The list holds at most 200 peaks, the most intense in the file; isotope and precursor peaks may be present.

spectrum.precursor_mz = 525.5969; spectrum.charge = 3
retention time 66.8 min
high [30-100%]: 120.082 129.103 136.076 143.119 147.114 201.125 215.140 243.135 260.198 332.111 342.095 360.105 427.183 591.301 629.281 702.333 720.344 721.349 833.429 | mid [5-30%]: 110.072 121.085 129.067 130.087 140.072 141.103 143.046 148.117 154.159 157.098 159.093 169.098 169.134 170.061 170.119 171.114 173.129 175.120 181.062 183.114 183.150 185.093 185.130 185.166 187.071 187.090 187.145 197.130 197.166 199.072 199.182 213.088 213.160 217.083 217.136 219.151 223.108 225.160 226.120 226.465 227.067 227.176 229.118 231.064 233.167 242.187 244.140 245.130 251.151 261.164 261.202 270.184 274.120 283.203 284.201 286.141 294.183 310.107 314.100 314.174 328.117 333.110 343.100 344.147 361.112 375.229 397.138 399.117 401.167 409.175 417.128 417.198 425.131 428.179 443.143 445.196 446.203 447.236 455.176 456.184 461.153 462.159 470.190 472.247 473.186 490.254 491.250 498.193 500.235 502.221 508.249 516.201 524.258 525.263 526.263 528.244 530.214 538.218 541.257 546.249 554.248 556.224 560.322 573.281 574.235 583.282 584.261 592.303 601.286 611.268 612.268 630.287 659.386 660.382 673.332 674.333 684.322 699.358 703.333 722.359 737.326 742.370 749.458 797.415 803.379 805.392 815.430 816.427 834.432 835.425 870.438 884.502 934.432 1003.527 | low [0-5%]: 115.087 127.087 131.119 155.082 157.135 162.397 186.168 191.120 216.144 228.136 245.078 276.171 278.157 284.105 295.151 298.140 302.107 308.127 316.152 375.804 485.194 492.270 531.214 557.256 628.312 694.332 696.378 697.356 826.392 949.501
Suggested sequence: EDDIVGILETDDIK
Reliability: 99%
Molecular formula: C67H111N15O28; Intensity explained: 55%; Backbone bonds with an ion: 12 of 13; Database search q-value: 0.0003; Stretches of unproven order: E1-D2
Interpreted peaks: y1 147.11, y2 260.20, y3 375.23, y4 490.25, y5 591.30, y6 720.34, y7 833.43, y9 1003.53, b2 245.08, b3 360.11, b4 473.19, b6 629.28, b7 742.37, y1-H2O 129.10, y1-NH3 130.09, y2-H2O 242.19, y4-H2O 472.25, y6-H2O 702.33, b2-H2O 227.07, b3-H2O 342.10, b4-H2O 455.18, b5-H2O 554.25, b6-H2O 611.27, a2 217.08, a3 332.11, a4 445.20, a6 601.29, int GI-CO 143.12, int VG 157.10, int GI 171.11, int IV-CO 185.17, int IL-CO 199.18, int DI-CO 201.13, int IV 213.16, int LE-CO 215.14, int IL 227.18, int DI 229.12, int DD 231.06, int LE 243.14, int IVG 270.18, int DDI 344.15, int ETDD 461.15, y1 isotope 148.12, int IV-CO isotope 186.17, int LE-CO isotope 216.14, int LE isotope 244.14, y2 isotope 261.20, b3-H2O isotope 343.10, b3 isotope 361.11, a4 isotope 446.20, b4-H2O isotope 456.18, int ETDD isotope 462.16, y5 isotope 592.30, b6-H2O isotope 612.27, b6 isotope 630.29, y6-H2O isotope 703.33, y6 isotope 721.35, y7 isotope 834.43

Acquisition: Proteolysis: trypsin. Fragmentation mode: HCD.